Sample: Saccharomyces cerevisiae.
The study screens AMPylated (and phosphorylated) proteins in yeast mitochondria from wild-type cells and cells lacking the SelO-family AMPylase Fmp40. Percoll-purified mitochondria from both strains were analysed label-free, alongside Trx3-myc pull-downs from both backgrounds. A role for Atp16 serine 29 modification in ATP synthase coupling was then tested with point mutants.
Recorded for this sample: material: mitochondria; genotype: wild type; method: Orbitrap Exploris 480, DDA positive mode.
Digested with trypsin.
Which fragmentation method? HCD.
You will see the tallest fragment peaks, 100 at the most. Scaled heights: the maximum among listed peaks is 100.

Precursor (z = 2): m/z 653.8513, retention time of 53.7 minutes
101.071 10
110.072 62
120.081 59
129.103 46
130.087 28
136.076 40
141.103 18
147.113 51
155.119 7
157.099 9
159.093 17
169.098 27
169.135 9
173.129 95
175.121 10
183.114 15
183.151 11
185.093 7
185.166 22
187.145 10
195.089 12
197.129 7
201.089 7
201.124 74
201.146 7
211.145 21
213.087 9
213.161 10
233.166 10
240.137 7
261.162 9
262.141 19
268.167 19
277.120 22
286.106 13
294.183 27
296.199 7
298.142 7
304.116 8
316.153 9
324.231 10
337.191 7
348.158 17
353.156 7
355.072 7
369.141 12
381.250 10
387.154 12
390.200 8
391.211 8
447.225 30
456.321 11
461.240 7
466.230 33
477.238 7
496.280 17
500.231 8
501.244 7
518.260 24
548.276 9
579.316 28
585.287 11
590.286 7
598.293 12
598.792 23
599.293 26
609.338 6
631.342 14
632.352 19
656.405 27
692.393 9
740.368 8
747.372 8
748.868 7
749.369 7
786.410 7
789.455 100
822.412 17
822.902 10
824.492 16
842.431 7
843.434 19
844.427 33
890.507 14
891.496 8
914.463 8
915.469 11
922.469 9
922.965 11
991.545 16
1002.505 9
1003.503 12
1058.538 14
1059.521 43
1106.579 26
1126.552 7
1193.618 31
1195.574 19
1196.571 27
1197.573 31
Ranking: {"ISDTTPLIGDFK": "99%"}
Modifications: none; Molecular formula: C59H95N13O20; Monoisotopic mass: 1305.6816 Da; Error: +4.9 ppm; Share of listed intensity explained: 40%; Bond coverage: 10 of 11; Species: Saccharomyces cerevisiae; Observed mass: 1305.688 Da
Assigned peaks: 120.081 F immonium | 129.103 y1-H2O | 130.087 y1-NH3 | 147.113 y1 | 173.129 a2 | 183.114 b2-H2O | 201.124 b2 | 286.106 internal SDT-H2O | 294.183 y2 | 298.142 b3-H2O | 304.116 internal SDT | 316.153 b3 | 324.231 internal PLI | 381.250 internal PLIG | 466.230 y4 | 496.280 y9^2 | 579.316 y5 | 692.393 y6 | 789.455 y7 | 890.507 y8 | 991.545 y9 | 1106.579 y10 | 1193.618 y11